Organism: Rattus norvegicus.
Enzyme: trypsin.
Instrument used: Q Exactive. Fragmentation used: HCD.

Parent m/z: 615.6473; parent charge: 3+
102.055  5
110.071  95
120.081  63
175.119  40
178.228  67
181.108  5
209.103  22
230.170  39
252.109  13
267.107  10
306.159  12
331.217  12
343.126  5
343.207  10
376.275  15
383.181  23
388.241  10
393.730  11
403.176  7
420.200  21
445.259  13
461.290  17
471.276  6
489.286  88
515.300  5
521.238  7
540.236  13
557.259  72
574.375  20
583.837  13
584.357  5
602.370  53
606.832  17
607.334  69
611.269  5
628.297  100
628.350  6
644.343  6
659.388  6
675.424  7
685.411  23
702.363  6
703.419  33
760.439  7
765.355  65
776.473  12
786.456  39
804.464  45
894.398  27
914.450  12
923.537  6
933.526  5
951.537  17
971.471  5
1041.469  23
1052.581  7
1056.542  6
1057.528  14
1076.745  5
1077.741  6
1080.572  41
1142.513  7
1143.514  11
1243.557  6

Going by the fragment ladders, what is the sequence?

The uncharged mass of the precursor at m/z 615.6473 (3+) is 1843.920 Da.

Here is the y series, read from the C-terminus and starting from water plus a proton (19.018):
y1 175.119: +156.101 = R
y2 306.159: +131.040 = M
y3 420.200: +114.041 = N
y4 557.259: +137.059 = H
y5 628.297: +71.038 = A
y6 765.355: +137.058 = H
y7 894.398: +129.043 = E
y8 1041.469: +147.071 = F
y9 1142.513: +101.044 = T
y10 1243.557: +101.044 = T
End of the y ladder to MH+: 601.37 = residues not identified by this step

For the b series, read from the N-terminus and start from a proton (1.007):
b1 331.217: +330.210 = T with the terminal +229.16
b2 388.241: +57.024 = G
b3 489.286: +101.045 = T
b4 602.370: +113.084 = L/I
b5 703.419: +101.049 = T
b6 804.464: +101.045 = T
b7 951.537: +147.073 = F
b8 1080.572: +129.035 = E

With a calculated mass of 1843.920 Da, (+229.16)-TGTITTFEHAHNMR is the matched peptide. The masses do not tell L from I, so that choice is not read from the ladders.

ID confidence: confident
Interpreted peaks: 102.06 = imm. E; 110.07 = imm. H; 120.08 = imm. F; 175.12 = y1; 181.11 = int HA-CO; 209.10 = int HA; 230.17 = intact tag; 252.11 = int HN; 267.11 = int EH; 306.16 = y2; 331.22 = b1; 383.18 = y6^2+; 388.24 = b2; 403.18 = y3-NH3; 420.20 = y3; 461.29 = a3; 471.28 = b3-H2O; 489.29 = b3; 521.24 = y8^2+; 540.24 = y4-NH3; 557.26 = y4; 574.38 = a4; 584.36 = b4-H2O; 602.37 = b4; 611.27 = y5-NH3; 628.30 = y5; 675.42 = a5; 685.41 = b5-H2O; 703.42 = b5; 765.36 = y6; 776.47 = a6; 786.46 = b6-H2O; 804.46 = b6; 894.40 = y7; 923.54 = a7; 933.53 = b7-H2O; 951.54 = b7; 1041.47 = y8; 1052.58 = a8; 1080.57 = b8; 1142.51 = y9; 1243.56 = y10